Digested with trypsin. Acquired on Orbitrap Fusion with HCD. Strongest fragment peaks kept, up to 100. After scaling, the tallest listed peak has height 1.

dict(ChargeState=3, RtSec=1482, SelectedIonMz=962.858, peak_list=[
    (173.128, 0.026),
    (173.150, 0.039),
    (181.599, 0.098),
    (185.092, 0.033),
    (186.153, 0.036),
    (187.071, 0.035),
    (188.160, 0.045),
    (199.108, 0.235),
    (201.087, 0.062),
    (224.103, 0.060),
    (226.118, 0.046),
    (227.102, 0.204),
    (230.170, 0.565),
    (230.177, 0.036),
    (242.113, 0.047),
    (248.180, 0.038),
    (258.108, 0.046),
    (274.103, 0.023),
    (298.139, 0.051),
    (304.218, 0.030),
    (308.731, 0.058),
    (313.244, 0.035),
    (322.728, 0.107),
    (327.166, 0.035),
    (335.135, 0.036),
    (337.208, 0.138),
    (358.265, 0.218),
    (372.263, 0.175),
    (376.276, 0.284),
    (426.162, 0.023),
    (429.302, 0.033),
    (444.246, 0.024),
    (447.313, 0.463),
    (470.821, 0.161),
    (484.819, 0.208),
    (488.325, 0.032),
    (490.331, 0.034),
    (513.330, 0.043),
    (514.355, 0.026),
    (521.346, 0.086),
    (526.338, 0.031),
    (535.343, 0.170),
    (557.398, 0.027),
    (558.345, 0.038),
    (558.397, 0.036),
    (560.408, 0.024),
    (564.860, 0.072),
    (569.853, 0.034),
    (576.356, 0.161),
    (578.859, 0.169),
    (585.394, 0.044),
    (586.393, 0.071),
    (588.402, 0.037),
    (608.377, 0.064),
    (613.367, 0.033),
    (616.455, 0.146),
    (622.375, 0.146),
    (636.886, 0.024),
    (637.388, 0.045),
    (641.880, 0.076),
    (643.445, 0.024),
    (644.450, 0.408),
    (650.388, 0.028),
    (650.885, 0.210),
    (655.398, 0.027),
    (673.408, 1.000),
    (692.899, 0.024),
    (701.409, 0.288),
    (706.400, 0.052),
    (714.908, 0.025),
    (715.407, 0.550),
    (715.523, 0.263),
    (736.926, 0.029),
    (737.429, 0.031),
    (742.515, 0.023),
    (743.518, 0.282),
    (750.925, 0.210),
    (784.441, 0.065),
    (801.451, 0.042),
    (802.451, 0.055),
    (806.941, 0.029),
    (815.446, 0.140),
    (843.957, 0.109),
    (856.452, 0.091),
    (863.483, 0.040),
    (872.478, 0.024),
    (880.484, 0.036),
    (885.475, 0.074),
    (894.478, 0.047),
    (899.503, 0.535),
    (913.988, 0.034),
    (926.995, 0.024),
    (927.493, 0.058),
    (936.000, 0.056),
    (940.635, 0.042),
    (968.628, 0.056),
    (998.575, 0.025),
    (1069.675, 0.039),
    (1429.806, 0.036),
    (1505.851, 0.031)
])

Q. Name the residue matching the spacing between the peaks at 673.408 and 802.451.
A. The match is glutamate (E): gap 129.043, residue mass 129.043.

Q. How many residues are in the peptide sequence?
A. Peptide length = 22 residues.

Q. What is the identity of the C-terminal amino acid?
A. Lysine, K.

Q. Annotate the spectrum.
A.
376.276	y1
447.313	y2
576.356	y3
673.408	y4
337.208	y4²⁺
802.451	y5
899.503	y6
998.575	y7
644.450	b2
322.728	b2²⁺
743.518	b3
372.263	b3²⁺
968.628	b5
484.819	b5²⁺
1069.675	b6
535.343	b6²⁺
578.859	b7²⁺
622.375	b8²⁺
650.885	b9²⁺
1429.806	b10
715.407	b10²⁺
750.925	b11²⁺
815.446	b12²⁺
843.957	b13²⁺
894.478	b14²⁺
358.265	y1-H2O
429.302	y2-H2O
558.345	y3-H2O
655.398	y4-H2O
784.441	y5-H2O
526.338	b6-H2O²⁺
569.853	b7-H2O²⁺
613.367	b8-H2O²⁺
641.880	b9-H2O²⁺
706.400	b10-H2O²⁺
806.941	b12-NH3²⁺
885.475	b14-H2O²⁺
936.000	b15-H2O²⁺
616.455	a2
715.523	a3
940.635	a5
187.071	int(GE)
199.108	int(PE-CO)
201.087	int(EA)
226.118	int(PQ)
227.102	int(PE)
258.108	int(GEA)
274.103	int(SGE)
298.139	int(PEA)
327.166	int(PQT)
230.170	intact tag

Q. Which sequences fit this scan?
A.
- (+229.16)-GK(+229.16)VPQTSSGEAEGTTVPEPEAK(+229.16) - 99%